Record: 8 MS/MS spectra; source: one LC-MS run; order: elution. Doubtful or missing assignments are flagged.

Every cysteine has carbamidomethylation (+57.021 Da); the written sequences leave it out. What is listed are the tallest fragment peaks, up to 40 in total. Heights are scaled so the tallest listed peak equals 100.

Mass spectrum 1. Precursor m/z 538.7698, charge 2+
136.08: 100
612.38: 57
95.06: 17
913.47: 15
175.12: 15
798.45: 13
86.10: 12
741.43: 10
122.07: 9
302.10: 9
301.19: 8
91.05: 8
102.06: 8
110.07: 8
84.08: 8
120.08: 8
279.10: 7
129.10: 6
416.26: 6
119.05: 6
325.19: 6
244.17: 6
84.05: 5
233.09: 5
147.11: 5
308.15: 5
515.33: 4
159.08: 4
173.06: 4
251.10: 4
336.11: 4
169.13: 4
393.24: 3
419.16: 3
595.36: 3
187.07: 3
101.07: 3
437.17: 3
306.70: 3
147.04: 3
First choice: YN(+0.98)GEPVQIR
Probability correct: 0.90
Chemical formula: C47H73N13O16
Share of listed intensity explained: 71%
Protein match: Villin-1 (VIL1, P09327)
Neutral mass: 1075.525 Da
Assignments: E-18 immonium at 84.05 | L/I immonium at 86.10 | Q immonium at 101.07 | E immonium at 102.06 | Y immonium at 136.08 | int(GE-28) at 159.08 | int(N(+0.98)G) at 173.06 | y1 at 175.12 | int(GE) at 187.07 | a2 at 251.10 | b2 at 279.10 | int(N(+0.98)GE) at 302.10 | y5^2 at 306.70 | int(PVQ) at 325.19 | y3 at 416.26 | y4 at 515.33 | y5-17 at 595.36 | y5 at 612.38 | y6 at 741.43 | y7 at 798.45 | y8 at 913.47

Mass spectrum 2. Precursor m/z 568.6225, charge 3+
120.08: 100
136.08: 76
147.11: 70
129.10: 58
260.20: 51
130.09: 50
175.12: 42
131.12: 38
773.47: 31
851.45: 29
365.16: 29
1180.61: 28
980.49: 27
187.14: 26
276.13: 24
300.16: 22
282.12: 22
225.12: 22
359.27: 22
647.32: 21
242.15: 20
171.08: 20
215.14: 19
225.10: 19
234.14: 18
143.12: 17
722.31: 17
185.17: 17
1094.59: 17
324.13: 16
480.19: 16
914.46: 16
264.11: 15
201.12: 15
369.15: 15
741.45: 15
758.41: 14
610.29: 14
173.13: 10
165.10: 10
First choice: IQSGHSLEGCFQVIK as its M+1 isotope
Probability correct: 0.90
Chemical formula: C74H119N21O23S
Share of listed intensity explained: 51%
Protein match: Ubiquitin-like modifier-activating enzyme 6 (UBA6, A0AVT1)
Neutral mass: 1702.846 Da (M+1 peak)
Assignments: F immonium at 120.08 | y1-18 at 129.10 | y1-17 at 130.09 | y1 at 147.11 | b2-17 at 225.12 | b2 at 242.15 | y2 at 260.20 | int(SGH-18) at 264.11 | int(SGH) at 282.12 | int(LEG) at 300.16 | y3 at 359.27 | int(SGHS) at 369.15 | b6 at 610.29 | y7 at 851.45 | y8 at 980.49 | y10 at 1180.61

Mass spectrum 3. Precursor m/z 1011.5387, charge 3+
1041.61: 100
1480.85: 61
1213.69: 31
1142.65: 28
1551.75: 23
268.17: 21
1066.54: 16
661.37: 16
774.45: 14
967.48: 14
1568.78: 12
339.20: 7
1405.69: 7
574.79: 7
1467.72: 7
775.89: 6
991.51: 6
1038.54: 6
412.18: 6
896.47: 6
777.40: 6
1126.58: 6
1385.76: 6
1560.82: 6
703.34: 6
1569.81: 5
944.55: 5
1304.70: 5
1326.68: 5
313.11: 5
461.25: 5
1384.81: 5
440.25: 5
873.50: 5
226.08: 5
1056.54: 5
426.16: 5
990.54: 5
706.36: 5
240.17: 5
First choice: FPSNSPVTHVAANTQPGLATPAVITVTANR as its M+1 isotope
Probability correct: 0.90
Chemical formula: C133H215N39O42
Share of listed intensity explained: 74%
Protein match: Lipopolysaccharide-responsive and beige-like anchor protein (LRBA, P50851)
Neutral mass: 3031.594 Da (M+1 peak)
Assignments: int(PGL) at 268.17 | int(PGLA) at 339.20 | int(PGLAT) at 440.25 | y4 at 461.25 | y6 at 661.37 | b14-18^2 at 703.34 | y7 at 774.45 | y9 at 944.55 | b9 at 967.48 | a10 at 1038.54 | y10 at 1041.61 | b10 at 1066.54 | y11 at 1142.65 | y12 at 1213.69 | b14-18 at 1405.69 | y15 at 1480.85 | b15 at 1551.75

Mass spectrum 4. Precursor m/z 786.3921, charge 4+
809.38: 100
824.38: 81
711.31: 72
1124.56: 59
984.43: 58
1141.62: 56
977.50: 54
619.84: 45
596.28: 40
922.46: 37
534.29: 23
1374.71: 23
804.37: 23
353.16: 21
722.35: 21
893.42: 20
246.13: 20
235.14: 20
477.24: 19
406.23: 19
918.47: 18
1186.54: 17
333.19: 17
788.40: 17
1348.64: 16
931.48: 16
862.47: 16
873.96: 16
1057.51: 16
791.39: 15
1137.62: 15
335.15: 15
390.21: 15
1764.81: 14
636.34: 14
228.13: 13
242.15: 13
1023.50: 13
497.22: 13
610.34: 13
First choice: SQHSGVDICINNAGLARPDTLLSGSTSGWK as its M+1 isotope
Probability correct: 0.80
Neutral mass: 3141.539 Da (M+1 peak)
Assignments: int(IN) at 228.13 | int(AGL) at 242.15 | y2 at 333.19 | b3-18 at 335.15 | b3 at 353.16 | y3 at 390.21 | y4 at 477.24 | b5 at 497.22 | b6 at 596.28 | b7 at 711.31 | y7 at 722.35 | y15^2 at 788.40 | y8 at 809.38 | b8 at 824.38 | y9 at 922.46 | b9 at 984.43

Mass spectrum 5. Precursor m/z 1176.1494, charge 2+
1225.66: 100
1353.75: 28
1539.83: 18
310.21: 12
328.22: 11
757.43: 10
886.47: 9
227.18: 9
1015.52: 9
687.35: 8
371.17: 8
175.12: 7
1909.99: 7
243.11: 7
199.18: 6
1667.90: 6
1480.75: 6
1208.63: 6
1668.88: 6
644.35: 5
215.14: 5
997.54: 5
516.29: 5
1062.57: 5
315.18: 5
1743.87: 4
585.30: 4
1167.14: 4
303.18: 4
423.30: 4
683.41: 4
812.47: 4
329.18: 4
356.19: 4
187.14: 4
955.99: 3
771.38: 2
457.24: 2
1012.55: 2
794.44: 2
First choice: LITINQQWKPIEELQNVQR as its M+1 isotope
Probability correct: 0.90
Chemical formula: C105H172N30O31
Share of listed intensity explained: 89%
Protein match: Normal mucosa of esophagus-specific gene 1 protein (NMES1, Q9C002)
Neutral mass: 2350.284 Da (M+1 peak)
Assignments: y1 at 175.12 | int(IT-28) at 187.14 | a2 at 199.18 | int(IT) at 215.14 | b2 at 227.18 | int(NQ) at 243.11 | y2 at 303.18 | b3-18 at 310.21 | int(WK) at 315.18 | b3 at 328.22 | int(TIN) at 329.18 | int(INQ) at 356.19 | int(NQQ) at 371.17 | b4-18 at 423.30 | int(TINQ) at 457.24 | y4 at 516.29 | y5 at 644.35 | b6 at 683.41 | y6 at 757.43 | b7-17 at 794.44 | y7 at 886.47 | b8 at 997.54 | y8 at 1015.52 | y17^2 at 1062.57 | precursor-17^2 at 1167.14 | y10-17 at 1208.63 | y10 at 1225.66 | y11 at 1353.75 | y12 at 1539.83 | y13 at 1667.90 | y15 at 1909.99

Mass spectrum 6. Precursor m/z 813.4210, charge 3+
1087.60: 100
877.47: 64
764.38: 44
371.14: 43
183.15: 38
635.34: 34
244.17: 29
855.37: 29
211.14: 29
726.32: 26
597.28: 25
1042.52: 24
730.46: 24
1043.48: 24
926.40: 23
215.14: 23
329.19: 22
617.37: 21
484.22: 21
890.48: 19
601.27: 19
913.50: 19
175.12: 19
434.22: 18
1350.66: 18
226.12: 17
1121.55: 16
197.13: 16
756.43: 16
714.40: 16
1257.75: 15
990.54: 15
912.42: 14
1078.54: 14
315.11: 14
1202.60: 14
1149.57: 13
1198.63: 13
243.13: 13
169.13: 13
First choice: KLEVFLCCATQPIIESSSNIK as its M+1 isotope
Probability correct: 0.90
Chemical formula: C106H177N27O34S2
Share of listed intensity explained: 38%
Protein match: Protein XRP2 (RP2, O75695)
Neutral mass: 2437.241 Da (M+1 peak)
Assignments: b5 at 617.37 | y6 at 635.34 | b6 at 730.46 | y7 at 764.38 | y8 at 877.47 | b7 at 890.48 | y9 at 990.54 | y10 at 1087.60 | b9 at 1121.55 | y11-17 at 1198.63 | b11 at 1350.66

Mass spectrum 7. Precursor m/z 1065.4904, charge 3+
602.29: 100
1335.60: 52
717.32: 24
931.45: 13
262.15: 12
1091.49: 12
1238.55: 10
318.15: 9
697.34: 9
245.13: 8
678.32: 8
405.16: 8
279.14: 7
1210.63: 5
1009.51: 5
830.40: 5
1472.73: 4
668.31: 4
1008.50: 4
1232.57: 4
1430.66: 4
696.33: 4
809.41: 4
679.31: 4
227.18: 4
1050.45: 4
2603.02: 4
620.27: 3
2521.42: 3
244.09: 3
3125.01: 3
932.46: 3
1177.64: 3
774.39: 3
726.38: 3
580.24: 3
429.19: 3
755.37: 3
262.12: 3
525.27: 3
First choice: STFFNVLTNSQASAENFPFCTIDPNESR as its M+1 isotope
Probability correct: 0.70
Not ruled out: STFFNVLTN(+0.98)SQASAENFPFCTIDPNESR (prob. 0.05); STFFNVLTNSQASAEN(+0.98)FPFCTIDPNESR (prob. 0.05)
Protein match: Obg-like ATPase 1 (OLA1, Q9NTK5)
Neutral mass: 3193.449 Da (M+1 peak)
Assignments (top candidate): int(EN) at 244.09 | y2-17 at 245.13 | y2 at 262.15 | b3-18 at 318.15 | int(PFC) at 405.16 | b5-17 at 580.24 | y5 at 602.29 | y11^2 at 668.31 | b6-18 at 678.32 | b6-17 at 679.31 | b6 at 696.33 | y6 at 717.32 | b7 at 809.41 | y7 at 830.40 | y8 at 931.45 | y9 at 1091.49 | y10 at 1238.55 | y11 at 1335.60

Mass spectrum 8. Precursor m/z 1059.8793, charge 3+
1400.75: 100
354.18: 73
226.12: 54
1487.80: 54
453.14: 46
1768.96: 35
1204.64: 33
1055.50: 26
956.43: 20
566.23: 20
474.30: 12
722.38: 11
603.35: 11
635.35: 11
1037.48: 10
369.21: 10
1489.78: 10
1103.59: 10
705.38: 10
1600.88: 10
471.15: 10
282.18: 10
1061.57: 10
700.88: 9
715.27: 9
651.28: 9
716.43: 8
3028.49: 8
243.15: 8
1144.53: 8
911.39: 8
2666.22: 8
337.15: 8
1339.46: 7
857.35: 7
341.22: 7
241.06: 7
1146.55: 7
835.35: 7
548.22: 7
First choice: QLYCYEVVPQQPALSPVTQCVLESVLR as its M+1 isotope
Probability correct: 0.90
Chemical formula: C141H226N36O43S2
Share of listed intensity explained: 78%
Protein match: Coronin-7 (CORO7, P57737)
Neutral mass: 3176.616 Da (M+1 peak)
Assignments: int(PQ) at 226.12 | int(PAL) at 282.18 | int(PQQ) at 354.18 | int(PALS) at 369.21 | int(CYE) at 453.14 | y4 at 474.30 | b4-17 at 548.22 | y5 at 603.35 | int(PQQPAL) at 635.35 | y12^2 at 700.88 | y6 at 716.43 | b6 at 857.35 | b7 at 956.43 | b8-18 at 1037.48 | b8 at 1055.50 | y19^2 at 1061.57 | y9 at 1103.59 | y10 at 1204.64 | y12 at 1400.75 | y13 at 1487.80 | y14 at 1600.88 | y16 at 1768.96

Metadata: This sample is of Homo sapiens origin. Experimental condition: material: colon mucosa biopsy; clinical group: rheumatoid arthritis, gastrointestinal healthy; method: label-free LC-MS/MS, Q Exactive Plus, positive DDA. Digestion of the proteins employed trypsin. Ion dissociation was performed by HCD.